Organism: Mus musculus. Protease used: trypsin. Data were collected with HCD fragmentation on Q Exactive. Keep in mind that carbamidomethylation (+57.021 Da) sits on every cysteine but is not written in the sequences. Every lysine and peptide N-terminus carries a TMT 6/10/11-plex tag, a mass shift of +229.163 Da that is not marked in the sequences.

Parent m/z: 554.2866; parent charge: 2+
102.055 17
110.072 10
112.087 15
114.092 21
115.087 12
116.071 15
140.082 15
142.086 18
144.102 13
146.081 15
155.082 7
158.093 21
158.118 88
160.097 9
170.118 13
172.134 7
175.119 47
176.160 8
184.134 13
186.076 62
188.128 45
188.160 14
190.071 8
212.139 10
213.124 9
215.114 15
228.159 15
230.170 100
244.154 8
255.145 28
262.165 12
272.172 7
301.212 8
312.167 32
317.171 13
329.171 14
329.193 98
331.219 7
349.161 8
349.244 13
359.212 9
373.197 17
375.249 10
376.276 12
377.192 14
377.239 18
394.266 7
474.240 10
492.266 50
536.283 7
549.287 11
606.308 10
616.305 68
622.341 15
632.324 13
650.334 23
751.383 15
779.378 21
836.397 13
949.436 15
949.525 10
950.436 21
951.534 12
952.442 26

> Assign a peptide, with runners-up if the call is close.
FDGTEGPR - 99%

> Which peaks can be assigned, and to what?
tag ion = 230.170; y(3) = 329.193; y(6) = 616.305; b(2) = 492.266; y(1) = 175.119; y(3)-NH3 = 312.167; y(2)-NH3 = 255.145; b(4) = 650.334; y(1)-NH3 = 158.093; b(5) = 779.378; b(1) = 377.239; imm(E) = 102.055; imm(R-NH3) = 112.087; a(4) = 622.341; a(5) = 751.383; b(6) = 836.397; b(4)-H2O = 632.324; a(1) = 349.244; b(3) = 549.287; y(2) = 272.172

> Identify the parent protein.
La-related protein 1 (Larp1, Q6ZQ58), residues 343 to 350.